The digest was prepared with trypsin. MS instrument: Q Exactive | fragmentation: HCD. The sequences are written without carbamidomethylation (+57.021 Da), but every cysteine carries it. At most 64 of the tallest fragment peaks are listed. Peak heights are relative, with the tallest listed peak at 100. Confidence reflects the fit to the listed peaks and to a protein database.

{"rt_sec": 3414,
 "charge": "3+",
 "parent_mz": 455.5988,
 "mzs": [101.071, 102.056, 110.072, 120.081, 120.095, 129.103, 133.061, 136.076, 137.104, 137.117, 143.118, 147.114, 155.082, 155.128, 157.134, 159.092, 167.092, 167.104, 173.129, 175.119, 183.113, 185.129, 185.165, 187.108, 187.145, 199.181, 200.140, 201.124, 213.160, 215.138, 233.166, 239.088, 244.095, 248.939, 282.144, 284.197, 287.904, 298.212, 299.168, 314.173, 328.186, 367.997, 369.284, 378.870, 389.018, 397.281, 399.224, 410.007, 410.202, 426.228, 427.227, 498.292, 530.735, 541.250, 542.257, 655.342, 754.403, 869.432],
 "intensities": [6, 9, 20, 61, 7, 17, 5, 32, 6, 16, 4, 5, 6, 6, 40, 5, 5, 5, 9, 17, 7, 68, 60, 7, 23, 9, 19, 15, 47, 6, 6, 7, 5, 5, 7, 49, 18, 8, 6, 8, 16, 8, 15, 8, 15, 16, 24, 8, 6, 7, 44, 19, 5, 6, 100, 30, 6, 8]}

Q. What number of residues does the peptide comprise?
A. 12 residues.

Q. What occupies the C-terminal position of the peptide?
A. Residue: arginine (R).

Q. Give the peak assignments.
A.
185.129  y1
299.168  y2
427.227  y3
542.257  y4
655.342  y5
754.403  y6
869.432  y7
213.160  b2
284.197  b3
397.281  b4
282.144  y2-NH3
410.202  y3-NH3
185.165  a2
369.284  a4
244.095  internal DQ
314.173  internal VDV
328.186  internal IVD
399.224  internal AIVD
101.071  imm(Q)

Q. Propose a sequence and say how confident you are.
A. LVAIVDVIDQNR[Label:13C(6)15N(4)]
Confidence in the match: 99%